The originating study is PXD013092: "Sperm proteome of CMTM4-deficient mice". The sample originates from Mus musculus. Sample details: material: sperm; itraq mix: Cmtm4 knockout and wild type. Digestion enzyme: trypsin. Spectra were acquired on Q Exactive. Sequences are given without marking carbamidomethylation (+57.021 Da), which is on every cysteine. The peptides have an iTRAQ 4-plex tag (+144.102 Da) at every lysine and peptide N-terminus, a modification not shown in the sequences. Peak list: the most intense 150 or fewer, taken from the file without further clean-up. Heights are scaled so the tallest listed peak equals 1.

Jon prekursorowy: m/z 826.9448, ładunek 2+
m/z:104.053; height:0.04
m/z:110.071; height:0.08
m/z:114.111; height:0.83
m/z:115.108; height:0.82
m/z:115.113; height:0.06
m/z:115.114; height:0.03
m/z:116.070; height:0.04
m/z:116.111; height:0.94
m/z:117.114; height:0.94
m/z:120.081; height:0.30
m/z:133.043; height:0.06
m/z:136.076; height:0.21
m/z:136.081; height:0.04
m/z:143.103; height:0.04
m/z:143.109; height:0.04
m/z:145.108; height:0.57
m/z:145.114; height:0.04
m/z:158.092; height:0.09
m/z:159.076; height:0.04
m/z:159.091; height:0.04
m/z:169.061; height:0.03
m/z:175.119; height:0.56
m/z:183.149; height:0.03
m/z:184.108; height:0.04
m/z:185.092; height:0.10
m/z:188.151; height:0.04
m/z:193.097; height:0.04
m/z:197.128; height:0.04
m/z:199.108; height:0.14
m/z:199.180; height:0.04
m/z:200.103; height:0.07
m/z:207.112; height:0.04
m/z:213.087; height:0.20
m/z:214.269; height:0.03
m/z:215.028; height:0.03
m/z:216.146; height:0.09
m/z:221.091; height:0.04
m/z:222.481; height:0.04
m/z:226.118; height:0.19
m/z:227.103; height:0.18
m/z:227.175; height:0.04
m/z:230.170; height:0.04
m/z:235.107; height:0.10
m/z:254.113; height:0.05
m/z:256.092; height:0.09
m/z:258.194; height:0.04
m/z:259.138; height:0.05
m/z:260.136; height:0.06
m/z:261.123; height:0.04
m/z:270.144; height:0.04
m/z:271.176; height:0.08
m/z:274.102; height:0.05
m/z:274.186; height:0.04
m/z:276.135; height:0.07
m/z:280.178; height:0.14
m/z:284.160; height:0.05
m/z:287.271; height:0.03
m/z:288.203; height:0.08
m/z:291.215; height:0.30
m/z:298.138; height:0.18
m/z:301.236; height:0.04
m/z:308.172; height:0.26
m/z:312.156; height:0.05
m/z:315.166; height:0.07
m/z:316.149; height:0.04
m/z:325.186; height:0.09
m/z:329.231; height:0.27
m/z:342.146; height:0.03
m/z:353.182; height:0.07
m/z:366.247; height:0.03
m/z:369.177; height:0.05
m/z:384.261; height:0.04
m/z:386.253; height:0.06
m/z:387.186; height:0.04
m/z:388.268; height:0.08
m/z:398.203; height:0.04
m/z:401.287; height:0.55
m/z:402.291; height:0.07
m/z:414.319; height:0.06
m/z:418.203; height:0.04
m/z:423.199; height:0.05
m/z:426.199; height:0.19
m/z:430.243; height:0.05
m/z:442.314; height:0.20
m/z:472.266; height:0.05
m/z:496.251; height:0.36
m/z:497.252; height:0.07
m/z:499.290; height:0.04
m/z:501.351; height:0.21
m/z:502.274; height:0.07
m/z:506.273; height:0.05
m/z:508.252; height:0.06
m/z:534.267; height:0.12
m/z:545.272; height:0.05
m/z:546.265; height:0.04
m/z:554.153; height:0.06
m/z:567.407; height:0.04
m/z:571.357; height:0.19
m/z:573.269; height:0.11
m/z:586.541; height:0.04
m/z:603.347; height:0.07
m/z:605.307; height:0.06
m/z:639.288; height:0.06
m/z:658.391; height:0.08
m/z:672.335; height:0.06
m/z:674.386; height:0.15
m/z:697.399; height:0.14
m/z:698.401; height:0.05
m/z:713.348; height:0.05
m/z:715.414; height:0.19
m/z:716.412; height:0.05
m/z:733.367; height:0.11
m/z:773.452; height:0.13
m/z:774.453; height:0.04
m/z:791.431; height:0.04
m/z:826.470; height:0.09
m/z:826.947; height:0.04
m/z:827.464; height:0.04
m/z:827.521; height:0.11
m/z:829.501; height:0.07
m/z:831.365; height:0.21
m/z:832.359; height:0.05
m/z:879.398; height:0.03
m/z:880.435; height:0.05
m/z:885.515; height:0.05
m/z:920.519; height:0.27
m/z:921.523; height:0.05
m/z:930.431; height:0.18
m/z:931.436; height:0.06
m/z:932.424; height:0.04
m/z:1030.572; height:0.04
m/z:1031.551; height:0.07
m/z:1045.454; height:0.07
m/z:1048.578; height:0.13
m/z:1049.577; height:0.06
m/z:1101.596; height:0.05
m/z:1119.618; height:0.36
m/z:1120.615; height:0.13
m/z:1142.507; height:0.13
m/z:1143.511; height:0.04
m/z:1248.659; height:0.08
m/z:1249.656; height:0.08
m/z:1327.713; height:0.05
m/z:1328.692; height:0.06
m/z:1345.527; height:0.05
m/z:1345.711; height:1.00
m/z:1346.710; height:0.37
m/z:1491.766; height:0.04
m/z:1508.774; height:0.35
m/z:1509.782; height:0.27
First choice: YPEAQFVASDILR
Confidence: 99%
PTMs: only the fixed ones
Chemical formula: C73[13C]3H117N18[15N]O22
Calculated mass: 1651.8692 Da
Error: +3.6 ppm
Matched intensity: 61%
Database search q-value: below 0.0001
Source protein: DnaJ homolog subfamily C member 7 (Dnajc7, Q9QYI3)
Species: Mus musculus
Residues the ladder does not order: S9-D10
Fragment annotation:
mz,ion
1345.711,y12
116.111,reporter ion
117.114,reporter ion
114.111,reporter ion
115.108,reporter ion
145.108,tag ion
175.119,y1
401.287,y3
1346.710,y12 isotope
1119.618,y10
120.081,imm(F)
920.519,y8
308.172,b1
136.076,imm(Y)
426.199,int(PEAQ)
227.103,int(PE)
298.138,int(PEA)
674.386,y6
199.108,int(PE-CO)
280.178,a1
773.452,y7
1120.615,y10 isotope
1048.578,y9
534.267,b3
573.269,int(PEAQF)
733.367,b5
256.092,int(ASD-H2O)
158.092,y1-NH3
1248.659,y11
288.203,y2
1249.656,y11 isotope
271.176,y2-NH3
200.103,int(AQ)
402.291,y3 isotope
1031.551,y9-NH3
276.135,int(QF)
603.347,y5
672.335,int(PEAQFV)
1049.577,y9 isotope
1328.692,y12-NH3
115.113,reporter ion
605.307,b4
1101.596,y10-H2O
506.273,a3
921.523,y8 isotope
880.435,b6
274.102,int(ASD)
1327.713,y12-H2O
199.180,int(IL-CO)
1030.572,y9-H2O
227.175,int(IL)
387.186,int(ASDI)
774.453,y7 isotope
316.149,int(SDI)
159.076,int(AS)
826.947,p++
384.261,y3-NH3
499.290,y4-NH3
115.114,reporter ion